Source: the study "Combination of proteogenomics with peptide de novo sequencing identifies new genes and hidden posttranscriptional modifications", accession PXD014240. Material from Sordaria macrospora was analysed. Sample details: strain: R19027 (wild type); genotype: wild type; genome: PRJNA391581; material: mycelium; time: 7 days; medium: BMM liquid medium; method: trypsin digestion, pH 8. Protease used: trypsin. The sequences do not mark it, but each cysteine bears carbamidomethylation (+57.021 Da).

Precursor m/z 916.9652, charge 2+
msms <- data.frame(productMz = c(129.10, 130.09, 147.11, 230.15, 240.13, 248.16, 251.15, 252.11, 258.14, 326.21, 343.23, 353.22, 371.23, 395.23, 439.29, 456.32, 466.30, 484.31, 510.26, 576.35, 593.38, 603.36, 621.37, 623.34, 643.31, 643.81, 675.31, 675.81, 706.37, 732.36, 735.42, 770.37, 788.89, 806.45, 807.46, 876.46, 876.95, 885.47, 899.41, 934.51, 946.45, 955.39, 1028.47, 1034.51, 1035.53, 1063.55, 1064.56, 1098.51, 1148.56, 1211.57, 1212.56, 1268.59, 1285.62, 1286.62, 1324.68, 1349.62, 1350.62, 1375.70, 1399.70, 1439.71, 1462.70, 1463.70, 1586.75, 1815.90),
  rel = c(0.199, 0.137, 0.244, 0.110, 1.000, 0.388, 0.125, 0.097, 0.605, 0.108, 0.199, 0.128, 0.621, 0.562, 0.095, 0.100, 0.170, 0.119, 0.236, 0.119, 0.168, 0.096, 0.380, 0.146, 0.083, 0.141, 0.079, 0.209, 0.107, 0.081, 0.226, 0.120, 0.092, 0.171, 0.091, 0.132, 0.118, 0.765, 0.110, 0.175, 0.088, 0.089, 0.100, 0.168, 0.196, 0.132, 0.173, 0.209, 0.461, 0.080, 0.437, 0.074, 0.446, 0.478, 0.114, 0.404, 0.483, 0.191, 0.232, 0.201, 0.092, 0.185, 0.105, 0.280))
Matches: {"GTVLLHNAQEM(ox)LDFTK": 0.99}
Formula: C80H129N21O26S
Calculated monoisotopic mass: 1831.9138 Da
Intensity explained: 72%
Cleavages seen: 13 of 15
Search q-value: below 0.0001
Organism: Sordaria macrospora
Measured neutral mass: 1831.916 Da
Ion assignments: b3-H2O at 240.13; b4 at 371.23; b3 at 258.14; y3 at 395.23; y11 13C at 1350.62; y11-CH4SO 13C at 1286.62; y10-CH4SO at 1148.56; y11-CH4SO at 1285.62; y10 at 1212.56; y11 at 1349.62; y2 at 248.16; b6 at 621.37; y1 at 147.11; y4 at 510.26; b7 at 735.42; y9 at 1098.51; y1-H2O at 129.10; a4 at 343.23; b9 at 934.51; b8 at 806.45; b5-H2O at 466.30; a6 at 593.38; y9-CH4SO at 1034.51; y5 at 623.34; y1-NH3 at 130.09; b10 at 1063.55; b4-H2O at 353.22; internal LH at 251.15; y6 at 770.37; b5 at 484.31; a3 at 230.15; y7 at 899.41; y6-CH4SO at 706.37; a5 at 456.32; internal HN at 252.11; b6-H2O at 603.36; y12 at 1462.70; y11-CH4SO++ at 643.31; y11++ at 675.31